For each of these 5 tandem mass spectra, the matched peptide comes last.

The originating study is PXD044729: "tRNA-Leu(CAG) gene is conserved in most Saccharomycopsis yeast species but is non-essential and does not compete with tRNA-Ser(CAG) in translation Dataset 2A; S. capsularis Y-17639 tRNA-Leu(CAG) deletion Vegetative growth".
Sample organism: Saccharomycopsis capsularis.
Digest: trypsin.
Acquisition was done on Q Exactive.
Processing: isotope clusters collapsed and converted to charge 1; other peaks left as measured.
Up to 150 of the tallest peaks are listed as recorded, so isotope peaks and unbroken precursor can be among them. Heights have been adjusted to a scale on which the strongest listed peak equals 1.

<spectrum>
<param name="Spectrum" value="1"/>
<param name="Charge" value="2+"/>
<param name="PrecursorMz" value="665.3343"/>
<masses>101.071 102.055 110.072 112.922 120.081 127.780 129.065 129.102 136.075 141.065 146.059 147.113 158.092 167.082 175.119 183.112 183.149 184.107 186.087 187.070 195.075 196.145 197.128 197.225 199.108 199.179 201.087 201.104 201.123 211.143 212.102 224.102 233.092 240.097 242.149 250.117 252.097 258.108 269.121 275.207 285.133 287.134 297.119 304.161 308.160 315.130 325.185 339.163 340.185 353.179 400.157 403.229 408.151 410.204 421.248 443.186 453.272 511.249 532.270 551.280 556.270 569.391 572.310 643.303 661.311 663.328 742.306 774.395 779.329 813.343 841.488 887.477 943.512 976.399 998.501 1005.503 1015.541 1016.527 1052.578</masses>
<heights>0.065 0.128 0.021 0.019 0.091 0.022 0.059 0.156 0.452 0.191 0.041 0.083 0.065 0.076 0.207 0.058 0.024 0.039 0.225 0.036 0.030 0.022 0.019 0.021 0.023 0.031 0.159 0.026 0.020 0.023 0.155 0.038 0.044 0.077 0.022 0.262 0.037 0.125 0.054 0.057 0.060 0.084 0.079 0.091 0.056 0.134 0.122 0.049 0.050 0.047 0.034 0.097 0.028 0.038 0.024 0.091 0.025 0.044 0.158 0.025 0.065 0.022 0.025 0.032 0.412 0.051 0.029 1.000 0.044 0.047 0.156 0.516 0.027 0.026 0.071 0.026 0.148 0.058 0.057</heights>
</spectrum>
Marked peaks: y1 = 175.119 | y2 = 304.161 | y3 = 403.229 | y4 = 532.270 | y5 = 661.311 | y6 = 774.395 | y7 = 887.477 | y8 = 1015.541 | b3 = 186.087 | b4 = 315.130 | b5 = 443.186 | b6 = 556.270 | y2-NH3 = 287.134 | y5-H2O = 643.303 | y8-NH3 = 998.501 | b4-H2O = 297.119 | a3 = 158.092 | int GA = 129.065 | int AE = 201.087 | int EQ-H2O = 240.097 | int QI = 242.149 | int EQ = 258.108 | imm. Q = 101.071 | imm. E = 102.055
Assignment: GGAEQIIEEVER
ID confidence: very high
Next best: nothing close
Precursor error: -2.4 ppm
Explained intensity: 55%
Cleavages seen: 9 of 11
Protein: T-complex protein 1 subunit eta (DASC09_019350, A0AAV5QJQ4)
Residues the ladder does not order: G1-A3

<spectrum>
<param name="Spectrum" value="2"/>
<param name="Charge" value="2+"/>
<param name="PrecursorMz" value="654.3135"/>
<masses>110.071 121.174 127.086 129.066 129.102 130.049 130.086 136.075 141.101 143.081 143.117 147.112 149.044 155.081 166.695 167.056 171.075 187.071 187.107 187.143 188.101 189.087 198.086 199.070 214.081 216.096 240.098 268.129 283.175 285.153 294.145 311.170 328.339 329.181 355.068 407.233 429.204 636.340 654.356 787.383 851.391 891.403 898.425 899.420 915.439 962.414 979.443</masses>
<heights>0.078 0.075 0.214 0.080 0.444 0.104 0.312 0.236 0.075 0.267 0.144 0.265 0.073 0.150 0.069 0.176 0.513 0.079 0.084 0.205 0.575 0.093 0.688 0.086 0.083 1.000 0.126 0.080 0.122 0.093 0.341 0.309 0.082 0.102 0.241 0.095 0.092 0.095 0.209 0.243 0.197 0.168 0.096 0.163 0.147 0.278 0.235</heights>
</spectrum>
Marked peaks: y1 = 147.112 | y2 = 294.145 | y3 = 407.233 | y7 = 851.391 | y8 = 979.443 | b2 = 216.096 | b3 = 329.181 | y1-H2O = 129.102 | y1-NH3 = 130.086 | y8-NH3 = 962.414 | b2-H2O = 198.086 | b2-NH3 = 199.070 | b3-H2O = 311.170 | a2 = 188.101 | int SNNL = 429.204
Assignment: NTIQESNNLM(+15.99)K
ID confidence: very high
Next best: nothing close
Precursor error: -4.8 ppm
Explained intensity: 52%
Cleavages seen: 6 of 10
Protein: Ribosome-binding protein (DASC09_006670, A0AAV5QF23)
Residues the ladder does not order: N1-T2, E5-N8

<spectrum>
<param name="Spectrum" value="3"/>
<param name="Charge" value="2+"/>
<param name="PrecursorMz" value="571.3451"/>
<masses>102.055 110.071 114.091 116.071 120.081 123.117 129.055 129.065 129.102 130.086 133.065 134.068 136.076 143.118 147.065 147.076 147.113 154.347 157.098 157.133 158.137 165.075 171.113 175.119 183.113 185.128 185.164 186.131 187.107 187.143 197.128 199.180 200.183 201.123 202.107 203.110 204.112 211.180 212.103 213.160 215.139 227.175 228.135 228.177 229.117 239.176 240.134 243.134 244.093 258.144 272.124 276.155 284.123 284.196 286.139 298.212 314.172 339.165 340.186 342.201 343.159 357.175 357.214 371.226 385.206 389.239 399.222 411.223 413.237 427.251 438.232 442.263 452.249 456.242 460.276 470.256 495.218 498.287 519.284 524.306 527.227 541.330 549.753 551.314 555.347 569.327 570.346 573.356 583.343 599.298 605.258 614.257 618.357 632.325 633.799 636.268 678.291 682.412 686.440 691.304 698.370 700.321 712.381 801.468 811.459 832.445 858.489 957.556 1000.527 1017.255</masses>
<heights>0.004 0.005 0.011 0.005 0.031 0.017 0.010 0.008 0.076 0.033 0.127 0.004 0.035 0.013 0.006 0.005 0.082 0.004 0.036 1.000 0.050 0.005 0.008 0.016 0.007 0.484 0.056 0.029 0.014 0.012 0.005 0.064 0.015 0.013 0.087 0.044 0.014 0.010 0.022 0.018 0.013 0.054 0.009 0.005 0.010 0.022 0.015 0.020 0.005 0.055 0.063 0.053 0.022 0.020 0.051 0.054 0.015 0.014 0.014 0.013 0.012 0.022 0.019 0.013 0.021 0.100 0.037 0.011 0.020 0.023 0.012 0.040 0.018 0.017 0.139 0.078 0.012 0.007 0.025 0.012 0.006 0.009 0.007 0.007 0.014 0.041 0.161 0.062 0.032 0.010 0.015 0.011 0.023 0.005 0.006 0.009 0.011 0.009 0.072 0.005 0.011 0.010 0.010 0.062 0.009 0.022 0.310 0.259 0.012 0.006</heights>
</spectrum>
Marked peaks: y1 = 147.113 | y4 = 460.276 | y5 = 573.356 | y6 = 686.440 | b2 = 229.117 | b3 = 343.159 | b4 = 456.242 | b5 = 569.327 | b6 = 682.412 | b7 = 811.459 | y1-H2O = 129.102 | y1-NH3 = 130.086 | y4-H2O = 442.263 | y5-H2O = 555.347 | b4-H2O = 438.232 | b5-H2O = 551.314 | a2 = 201.123 | a5 = 541.330 | imm. E = 102.055
Assignment: IDNLLIEALK
ID confidence: high
Next best: nothing close
Precursor error: +0.2 ppm
Explained intensity: 14%
Cleavages seen: 7 of 9
Protein: NAD(+) diphosphatase (DASC09_059090, A0AAV5QWM9)
Residues the ladder does not order: I1-D2, A8-L9

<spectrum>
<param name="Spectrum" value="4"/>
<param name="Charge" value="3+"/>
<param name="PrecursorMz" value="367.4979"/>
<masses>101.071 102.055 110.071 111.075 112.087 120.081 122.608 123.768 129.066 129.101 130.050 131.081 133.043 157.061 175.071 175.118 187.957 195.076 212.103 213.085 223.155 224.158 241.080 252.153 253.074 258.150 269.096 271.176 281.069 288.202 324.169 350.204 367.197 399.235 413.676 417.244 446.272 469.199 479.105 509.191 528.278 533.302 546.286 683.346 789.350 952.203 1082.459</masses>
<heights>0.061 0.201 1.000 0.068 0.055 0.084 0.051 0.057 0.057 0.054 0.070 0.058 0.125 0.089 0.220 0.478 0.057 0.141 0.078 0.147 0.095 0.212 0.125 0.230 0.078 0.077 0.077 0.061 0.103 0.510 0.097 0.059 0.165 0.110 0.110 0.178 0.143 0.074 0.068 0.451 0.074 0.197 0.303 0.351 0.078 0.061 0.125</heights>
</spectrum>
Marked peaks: y1 = 175.118 | y2 = 288.202 | y3 = 417.244 | y4 = 546.286 | y5 = 683.346 | y2-NH3 = 271.176 | y3-H2O = 399.235 | y4-H2O = 528.278 | y6-NH3++ = 413.676 | b2-NH3 = 241.080 | b4-H2O++ = 269.096 | a1 = 101.071 | imm. E = 102.055 | imm. H = 110.071 | imm. R-NH3 = 112.087 | imm. C(cam) = 133.043 | imm. H isotope = 111.075
Assignment: QEC(+57.02)HEEIR
ID confidence: very high
Next best: nothing close
Precursor error: +0.2 ppm
Explained intensity: 53%
Cleavages seen: 5 of 7
Protein: Adenylosuccinate lyase (DASC09_011580, A0AAV5QGE6)
Residues the ladder does not order: Q1-C3

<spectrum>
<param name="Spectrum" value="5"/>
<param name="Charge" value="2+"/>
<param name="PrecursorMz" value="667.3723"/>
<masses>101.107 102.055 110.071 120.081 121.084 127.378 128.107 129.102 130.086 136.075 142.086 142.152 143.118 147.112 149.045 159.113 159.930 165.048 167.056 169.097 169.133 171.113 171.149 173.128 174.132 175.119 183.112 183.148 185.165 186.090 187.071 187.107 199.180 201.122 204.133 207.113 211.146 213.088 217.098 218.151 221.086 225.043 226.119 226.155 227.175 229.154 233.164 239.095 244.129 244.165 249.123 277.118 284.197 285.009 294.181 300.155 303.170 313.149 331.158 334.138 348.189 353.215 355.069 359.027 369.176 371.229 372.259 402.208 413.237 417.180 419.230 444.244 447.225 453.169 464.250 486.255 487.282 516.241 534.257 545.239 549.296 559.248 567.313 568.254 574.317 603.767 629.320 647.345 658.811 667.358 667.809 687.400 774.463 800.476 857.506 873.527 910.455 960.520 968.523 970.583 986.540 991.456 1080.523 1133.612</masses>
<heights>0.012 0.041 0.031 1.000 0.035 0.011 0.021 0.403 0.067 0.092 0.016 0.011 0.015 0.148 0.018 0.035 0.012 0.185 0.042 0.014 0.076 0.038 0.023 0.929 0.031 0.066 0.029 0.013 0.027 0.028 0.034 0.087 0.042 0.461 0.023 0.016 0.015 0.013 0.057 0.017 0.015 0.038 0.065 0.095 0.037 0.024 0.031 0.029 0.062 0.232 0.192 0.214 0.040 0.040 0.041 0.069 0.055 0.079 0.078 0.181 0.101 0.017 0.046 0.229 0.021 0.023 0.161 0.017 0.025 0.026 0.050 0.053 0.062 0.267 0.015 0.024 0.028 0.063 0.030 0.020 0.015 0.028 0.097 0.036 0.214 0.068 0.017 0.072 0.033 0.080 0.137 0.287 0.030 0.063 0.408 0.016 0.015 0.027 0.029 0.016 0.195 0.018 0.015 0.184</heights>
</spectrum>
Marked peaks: y1 = 147.112 | y2 = 244.165 | y3 = 372.259 | y4 = 487.282 | y5 = 574.317 | y6 = 687.400 | y7 = 800.476 | y8 = 857.506 | y9 = 986.540 | y10 = 1133.612 | y10++ = 567.313 | b2 = 201.122 | b3 = 348.189 | b5 = 534.257 | b6 = 647.345 | y1-H2O = 129.102 | y1-NH3 = 130.086 | y2-H2O = 226.155 | y9-H2O = 968.523 | b2-H2O = 183.112 | b5-H2O = 516.241 | b6-H2O = 629.320 | a2 = 173.128 | int GL-CO = 143.118 | int GL = 171.113 | int EG = 187.071 | int LI-CO = 199.180 | int LI = 227.175 | int DK = 244.129 | int FE-CO = 249.123 | int FE = 277.118 | int GLI = 284.197 | int EGL = 300.155 | int SDK-H2O = 313.149 | int SDK = 331.158 | int FEG = 334.138 | int GLIS = 371.229 | int EGLI = 413.237 | int ISDK = 444.244 | int LFEG = 447.225 | imm. K = 101.107 | imm. E = 102.055 | imm. F = 120.081 | imm. F isotope = 121.084 | a2 isotope = 174.132
Assignment: SLFEGLISDKPK
ID confidence: very high
Next best: nothing close
Precursor error: +0.8 ppm
Explained intensity: 72%
Cleavages seen: 10 of 11
Protein: rRNA biogenesis protein RRP5 (DASC09_036590, A0AAV5QNT4)
Residues the ladder does not order: S1-L2